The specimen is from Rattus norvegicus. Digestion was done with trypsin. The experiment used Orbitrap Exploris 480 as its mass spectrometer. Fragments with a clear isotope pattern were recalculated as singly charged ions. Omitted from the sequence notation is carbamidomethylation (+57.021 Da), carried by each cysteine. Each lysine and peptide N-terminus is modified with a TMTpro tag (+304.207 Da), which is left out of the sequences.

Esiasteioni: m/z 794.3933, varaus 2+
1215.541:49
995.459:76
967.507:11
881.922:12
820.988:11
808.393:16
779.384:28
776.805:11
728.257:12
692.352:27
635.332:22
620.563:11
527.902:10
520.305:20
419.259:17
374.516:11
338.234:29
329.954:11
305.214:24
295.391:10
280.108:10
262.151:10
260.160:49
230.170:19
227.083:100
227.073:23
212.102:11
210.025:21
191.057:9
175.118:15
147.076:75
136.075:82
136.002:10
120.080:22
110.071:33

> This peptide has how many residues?
It contains 12 residues.

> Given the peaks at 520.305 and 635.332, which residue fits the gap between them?
The gap comes to 115.027. The residue that fits is aspartate (D), residue mass 115.027.

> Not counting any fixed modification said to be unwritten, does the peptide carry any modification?
No, none to report.

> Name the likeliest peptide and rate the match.
NTDGSTDYGILQ
Match confidence: 0.99
Close rivals: nothing close

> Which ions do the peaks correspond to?
- y_1, 147.076
- y_2, 260.160
- b_1, 419.259
- b_2, 520.305
- b_3, 635.332
- b_4, 692.352
- b_5, 779.384
- b_7, 995.459
- b_9, 1215.541
- immonium Y, 136.075
- intact tag, 305.214

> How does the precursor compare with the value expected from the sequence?
That is an error of -1.8 ppm, since the calculated m/z is 794.3947.

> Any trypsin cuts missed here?
No site was missed.

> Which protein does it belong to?
Lysozyme C (LYZ, P00698, Gallus gallus), residues 64 to 75.